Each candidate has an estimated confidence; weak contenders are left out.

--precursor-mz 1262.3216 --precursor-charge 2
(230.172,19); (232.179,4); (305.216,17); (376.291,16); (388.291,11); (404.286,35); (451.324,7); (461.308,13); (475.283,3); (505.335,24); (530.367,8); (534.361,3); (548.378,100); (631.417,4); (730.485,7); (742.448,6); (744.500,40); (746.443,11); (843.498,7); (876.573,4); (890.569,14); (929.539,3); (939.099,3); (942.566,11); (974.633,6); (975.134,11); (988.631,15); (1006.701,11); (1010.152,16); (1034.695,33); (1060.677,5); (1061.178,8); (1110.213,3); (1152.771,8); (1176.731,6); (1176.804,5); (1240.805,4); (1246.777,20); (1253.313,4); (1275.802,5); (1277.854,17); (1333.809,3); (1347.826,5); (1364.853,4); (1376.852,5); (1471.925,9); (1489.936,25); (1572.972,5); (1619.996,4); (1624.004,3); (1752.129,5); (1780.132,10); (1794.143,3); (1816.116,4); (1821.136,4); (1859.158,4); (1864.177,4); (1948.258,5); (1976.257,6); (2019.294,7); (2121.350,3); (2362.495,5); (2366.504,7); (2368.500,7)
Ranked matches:
1) [+304.2071]-VTPK[+304.2071]PDTK[+304.2071]PVPK[+304.2071] (99%)
Theoretical neutral mass: 2522.5942 Da
Precursor mass error: +13.6 ppm
Share of listed intensity explained: 77%
Bond coverage: 9 of 11
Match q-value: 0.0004
From protein: Protein piccolo (Pclo, Q9QYX7)
Neutral mass: 2522.629 Da
Peak assignments:
(230.172,19) (unassigned); (232.179,4) (unassigned); (305.216,17) (intact tag); (376.291,16) (a1); (388.291,11) (unassigned); (404.286,35) (b1); (451.324,7) (y1); (461.308,13) (unassigned); (475.283,3) (unassigned); (505.335,24) (b2); (530.367,8) (y2-H2O); (534.361,3) (internal TK[+304.2071]); (548.378,100) (y2); (631.417,4) (internal TPK[+304.2071]); (730.485,7) (internal TK[+304.2071]PV); (742.448,6) (internal PK[+304.2071]PD); (744.500,40) (y4); (746.443,11) (internal K[+304.2071]PDT); (843.498,7) (internal PK[+304.2071]PDT); (876.573,4) (unassigned); (890.569,14) (b8(2+)); (929.539,3) (unassigned); (939.099,3) (b9(2+)); (942.566,11) (internal PDTK[+304.2071]PV); (974.633,6) (unassigned); (975.134,11) (unassigned); (988.631,15) (b10(2+)); (1006.701,11) (a4); (1010.152,16) (y10(2+)); (1034.695,33) (b4); (1060.677,5) (y11(2+)); (1061.178,8) (y11(2+) iso1); (1110.213,3) (unassigned); (1152.771,8) (unassigned); (1176.731,6) (unassigned); (1176.804,5) (y5); (1240.805,4) (unassigned); (1246.777,20) (b6); (1253.313,4) (p-H2O(2+)); (1275.802,5) (internal PK[+304.2071]PDTK[+304.2071]); (1277.854,17) (y6); (1333.809,3) (unassigned); (1347.826,5) (b7); (1364.853,4) (unassigned); (1376.852,5) (unassigned); (1471.925,9) (y8-H2O); (1489.936,25) (y8); (1572.972,5) (unassigned); (1619.996,4) (unassigned); (1624.004,3) (unassigned); (1752.129,5) (a8); (1780.132,10) (b8); (1794.143,3) (unassigned); (1816.116,4) (unassigned); (1821.136,4) (unassigned); (1859.158,4) (b9-H2O); (1864.177,4) (unassigned); (1948.258,5) (a10); (1976.257,6) (b10); (2019.294,7) (y10); (2121.350,3) (unassigned); (2362.495,5) (unassigned); (2366.504,7) (unassigned); (2368.500,7) (unassigned)

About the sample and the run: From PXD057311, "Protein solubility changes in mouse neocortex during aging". Sample: Mus musculus. The sample: run type: fraction series; material: neocortex; fraction: basic pH fraction 30. Digestion was done with trypsin. Fragmentation: HCD; instrument: Orbitrap Exploris 480.